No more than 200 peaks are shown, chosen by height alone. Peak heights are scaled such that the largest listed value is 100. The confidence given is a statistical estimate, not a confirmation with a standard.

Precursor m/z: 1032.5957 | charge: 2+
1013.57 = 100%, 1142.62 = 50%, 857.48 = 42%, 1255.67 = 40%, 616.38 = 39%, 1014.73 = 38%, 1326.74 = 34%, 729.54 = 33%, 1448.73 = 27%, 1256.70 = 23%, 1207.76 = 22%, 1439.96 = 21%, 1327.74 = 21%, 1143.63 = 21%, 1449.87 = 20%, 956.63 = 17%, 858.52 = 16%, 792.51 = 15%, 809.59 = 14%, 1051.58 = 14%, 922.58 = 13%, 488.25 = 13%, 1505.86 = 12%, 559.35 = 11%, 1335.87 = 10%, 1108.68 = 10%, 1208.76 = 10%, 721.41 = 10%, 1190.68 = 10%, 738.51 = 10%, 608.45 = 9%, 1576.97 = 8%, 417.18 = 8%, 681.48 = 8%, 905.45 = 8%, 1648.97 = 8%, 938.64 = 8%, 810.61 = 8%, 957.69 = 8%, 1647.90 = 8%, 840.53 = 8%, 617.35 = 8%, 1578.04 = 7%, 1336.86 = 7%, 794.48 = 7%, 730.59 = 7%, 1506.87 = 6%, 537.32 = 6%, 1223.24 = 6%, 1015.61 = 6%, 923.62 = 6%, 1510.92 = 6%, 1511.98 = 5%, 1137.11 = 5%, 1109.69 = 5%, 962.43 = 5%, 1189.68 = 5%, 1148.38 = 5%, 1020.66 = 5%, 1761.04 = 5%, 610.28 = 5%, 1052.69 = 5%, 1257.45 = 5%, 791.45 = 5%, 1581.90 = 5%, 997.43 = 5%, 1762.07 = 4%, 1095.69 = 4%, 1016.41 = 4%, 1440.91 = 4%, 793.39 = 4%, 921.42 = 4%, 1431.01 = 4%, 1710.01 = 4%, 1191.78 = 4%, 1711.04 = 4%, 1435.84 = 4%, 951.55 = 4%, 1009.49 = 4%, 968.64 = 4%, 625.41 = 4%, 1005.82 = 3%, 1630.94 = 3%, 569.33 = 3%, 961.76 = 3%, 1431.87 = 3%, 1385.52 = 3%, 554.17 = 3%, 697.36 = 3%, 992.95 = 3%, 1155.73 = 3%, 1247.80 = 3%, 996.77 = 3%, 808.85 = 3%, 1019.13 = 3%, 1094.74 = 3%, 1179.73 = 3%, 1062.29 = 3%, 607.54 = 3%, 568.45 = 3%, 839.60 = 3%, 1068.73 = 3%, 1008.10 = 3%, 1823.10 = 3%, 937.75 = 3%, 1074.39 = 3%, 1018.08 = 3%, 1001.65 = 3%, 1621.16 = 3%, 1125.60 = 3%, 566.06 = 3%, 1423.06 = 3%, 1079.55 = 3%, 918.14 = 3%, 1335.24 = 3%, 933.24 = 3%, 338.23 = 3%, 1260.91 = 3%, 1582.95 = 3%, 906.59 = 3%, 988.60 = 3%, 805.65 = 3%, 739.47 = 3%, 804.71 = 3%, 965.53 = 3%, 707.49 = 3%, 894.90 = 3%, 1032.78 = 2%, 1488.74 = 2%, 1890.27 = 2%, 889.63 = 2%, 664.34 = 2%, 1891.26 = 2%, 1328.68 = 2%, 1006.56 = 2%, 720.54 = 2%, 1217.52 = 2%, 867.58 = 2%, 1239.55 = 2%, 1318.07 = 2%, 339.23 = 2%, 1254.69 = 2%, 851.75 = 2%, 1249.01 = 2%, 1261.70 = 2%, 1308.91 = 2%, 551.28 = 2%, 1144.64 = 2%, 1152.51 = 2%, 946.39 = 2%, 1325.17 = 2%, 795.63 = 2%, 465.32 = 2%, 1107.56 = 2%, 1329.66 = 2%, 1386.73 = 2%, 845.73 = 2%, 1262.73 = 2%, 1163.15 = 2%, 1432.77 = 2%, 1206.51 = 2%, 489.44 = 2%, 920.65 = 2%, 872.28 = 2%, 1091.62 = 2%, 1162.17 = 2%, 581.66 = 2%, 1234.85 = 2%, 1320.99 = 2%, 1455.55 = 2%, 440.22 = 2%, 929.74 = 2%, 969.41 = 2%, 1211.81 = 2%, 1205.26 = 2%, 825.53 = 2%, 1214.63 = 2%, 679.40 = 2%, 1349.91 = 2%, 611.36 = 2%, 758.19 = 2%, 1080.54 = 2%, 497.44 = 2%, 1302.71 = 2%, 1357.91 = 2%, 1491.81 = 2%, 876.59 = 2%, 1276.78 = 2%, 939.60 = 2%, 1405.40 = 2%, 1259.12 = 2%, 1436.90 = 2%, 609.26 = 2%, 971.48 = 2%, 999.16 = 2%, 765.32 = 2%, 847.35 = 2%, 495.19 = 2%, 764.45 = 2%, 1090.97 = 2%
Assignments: no assignments
Top hit: no peptide assigned

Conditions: The peptides come from proteins digested with trypsin. Instrument: LTQ Orbitrap Velos, CID. Expect fragment mass errors of up to 0.5 m/z.